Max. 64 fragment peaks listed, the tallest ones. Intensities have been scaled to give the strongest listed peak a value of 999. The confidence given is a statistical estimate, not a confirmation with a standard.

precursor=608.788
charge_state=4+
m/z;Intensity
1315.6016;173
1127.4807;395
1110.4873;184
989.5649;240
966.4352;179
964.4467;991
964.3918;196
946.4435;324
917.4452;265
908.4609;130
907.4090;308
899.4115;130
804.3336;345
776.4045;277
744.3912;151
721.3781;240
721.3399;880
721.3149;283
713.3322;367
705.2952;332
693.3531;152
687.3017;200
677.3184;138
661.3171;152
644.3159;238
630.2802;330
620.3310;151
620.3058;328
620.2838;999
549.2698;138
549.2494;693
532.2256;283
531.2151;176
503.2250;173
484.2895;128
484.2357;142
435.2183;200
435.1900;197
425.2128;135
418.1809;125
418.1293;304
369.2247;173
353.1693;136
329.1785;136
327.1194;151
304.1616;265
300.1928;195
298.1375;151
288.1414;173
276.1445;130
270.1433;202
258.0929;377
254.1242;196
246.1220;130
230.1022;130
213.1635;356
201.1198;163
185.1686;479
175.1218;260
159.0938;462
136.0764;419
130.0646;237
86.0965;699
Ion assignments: 175.1218 y(1) | 304.1616 y(2) | 549.2494 y(4) | 620.2838 y(5) | 721.3399 y(6) | 907.4090 y(7) | 964.4467 y(8) | 1127.4807 y(9) | 1315.6016 y(11) | 1110.4873 y(19)^2 | 213.1635 b(2) | 300.1928 b(3) | 484.2895 b(5) | 644.3159 b(6) | 804.3336 b(7) | 917.4452 b(8) | 418.1809 y(3)-NH3 | 532.2256 y(4)-NH3 | 946.4435 y(8)-H2O | 899.4115 b(8)-H2O | 185.1686 a(2) | 258.0929 PC(+57.02) internal | 630.2802 PC(+57.02)C(+57.02)IV internal | 86.0965 imm. L/I | 136.0764 imm. Y | 159.0938 imm. W
Suggested sequence: LVSSPC(+57.02)C(+57.02)IVTSTYGWTANMER (99%)
Molecular formula: C103H162N28O34S3 | Calculated mass: 2431.0970 Da | Intensity explained: 59% | Bonds covered: 15 of 20 | Source protein: Heat shock protein HSP 90-beta (HSP90AB1, P08238) | Protein positions: 584-604 | Order not shown by the fragments: L1-V2, S4-P5, V9-T10, S11-T12, N18-M19

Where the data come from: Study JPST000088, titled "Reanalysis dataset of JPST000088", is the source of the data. The analysed material came from Homo sapiens. Enzyme: trypsin. These spectra were measured on TripleTOF 5600.